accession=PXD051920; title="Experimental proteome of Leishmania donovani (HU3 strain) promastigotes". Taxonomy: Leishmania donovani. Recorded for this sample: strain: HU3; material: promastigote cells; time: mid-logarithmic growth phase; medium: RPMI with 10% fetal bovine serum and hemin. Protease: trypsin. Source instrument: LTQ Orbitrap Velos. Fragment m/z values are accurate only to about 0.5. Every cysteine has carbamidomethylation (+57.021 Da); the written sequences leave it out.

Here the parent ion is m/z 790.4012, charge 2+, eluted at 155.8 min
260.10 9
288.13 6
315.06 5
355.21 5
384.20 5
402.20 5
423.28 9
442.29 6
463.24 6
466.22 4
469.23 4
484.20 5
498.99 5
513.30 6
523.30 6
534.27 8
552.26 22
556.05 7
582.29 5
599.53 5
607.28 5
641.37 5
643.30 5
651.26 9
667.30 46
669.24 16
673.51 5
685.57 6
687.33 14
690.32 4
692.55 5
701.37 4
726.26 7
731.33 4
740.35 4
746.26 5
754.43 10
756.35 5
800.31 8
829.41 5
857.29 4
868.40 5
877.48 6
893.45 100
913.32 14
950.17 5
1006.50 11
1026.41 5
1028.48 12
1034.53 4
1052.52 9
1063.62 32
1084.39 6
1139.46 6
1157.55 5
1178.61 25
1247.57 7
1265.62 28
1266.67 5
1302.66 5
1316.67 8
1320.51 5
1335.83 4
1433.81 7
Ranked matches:
* GAGESDGLLLDEYLK, 0.99
Molecular formula: C69H110N16O26 | Mass error: +6.4 ppm | Cleavages seen: 10 of 14 | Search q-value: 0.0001 | Neutral mass: 1578.788 Da | Residues the ladder does not order: G1-E4, L14-K15
Matched peaks: 893.45 -> y7 | 667.30 -> y5 | 1063.62 -> y9 | 1265.62 -> y11 | 1178.61 -> y10 | 552.26 -> y4 | 669.24 -> b8-H2O | 687.33 -> b8 | 913.32 -> b10 | 1028.48 -> b11 | 1006.50 -> y8 | 423.28 -> y3 | 260.10 -> y2 | 800.31 -> b9 | 534.27 -> y4-H2O | 1247.57 -> y11-H2O | 1139.46 -> b12-H2O | 1266.67 -> y11 13C | 1320.51 -> b13 | 1157.55 -> b12 | 315.06 -> b4 | 402.20 -> b5 | 384.20 -> b5-H2O | 1302.66 -> b13-H2O